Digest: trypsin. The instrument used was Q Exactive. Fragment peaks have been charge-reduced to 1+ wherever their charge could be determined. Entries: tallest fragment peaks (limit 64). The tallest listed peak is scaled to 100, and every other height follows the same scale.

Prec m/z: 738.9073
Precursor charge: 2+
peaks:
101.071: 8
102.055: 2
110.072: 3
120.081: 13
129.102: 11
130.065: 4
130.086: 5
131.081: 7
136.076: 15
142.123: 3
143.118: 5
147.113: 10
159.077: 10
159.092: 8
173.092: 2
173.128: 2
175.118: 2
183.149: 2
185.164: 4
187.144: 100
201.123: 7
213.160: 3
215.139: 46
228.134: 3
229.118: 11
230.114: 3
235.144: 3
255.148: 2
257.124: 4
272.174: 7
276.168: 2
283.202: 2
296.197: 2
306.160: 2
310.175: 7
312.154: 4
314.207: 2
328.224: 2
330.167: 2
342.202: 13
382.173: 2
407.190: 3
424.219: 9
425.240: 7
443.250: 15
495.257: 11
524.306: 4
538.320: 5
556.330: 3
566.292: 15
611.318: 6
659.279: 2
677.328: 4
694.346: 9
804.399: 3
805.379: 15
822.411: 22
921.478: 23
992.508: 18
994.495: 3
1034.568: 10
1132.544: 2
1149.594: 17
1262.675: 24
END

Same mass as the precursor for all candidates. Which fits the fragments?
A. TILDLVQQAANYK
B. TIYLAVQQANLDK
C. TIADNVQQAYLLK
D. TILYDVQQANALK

Choice A, TILDLVQQAANYK. b and y ions matched in the spectrum: 15 for A, 3 for B, 3 for C and 5 for D.

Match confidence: 99%
Marked peaks:
- 101.071: imm Q
- 129.102: y1-H2O+
- 130.086: y1-NH3+
- 136.076: imm Y
- 147.113: y1+
- 185.164: LV-CO internal
- 187.144: a2+
- 201.123: LD-CO internal
- 213.160: LV internal
- 215.139: b2+
- 228.134: VQ internal
- 229.118: LD internal
- 257.124: QQ internal
- 310.175: y2+
- 328.224: b3+
- 342.202: ILD internal
- 407.190: y3-NH3+
- 424.219: y3+
- 425.240: b4-H2O+
- 443.250: b4+
- 495.257: y4+
- 538.320: b5-H2O+
- 556.330: b5+
- 566.292: y5+
- 677.328: y6-NH3+
- 694.346: y6+
- 805.379: y7-NH3+
- 822.411: y7+
- 921.478: y8+
- 1034.568: y9+
- 1149.594: y10+
- 1262.675: y11+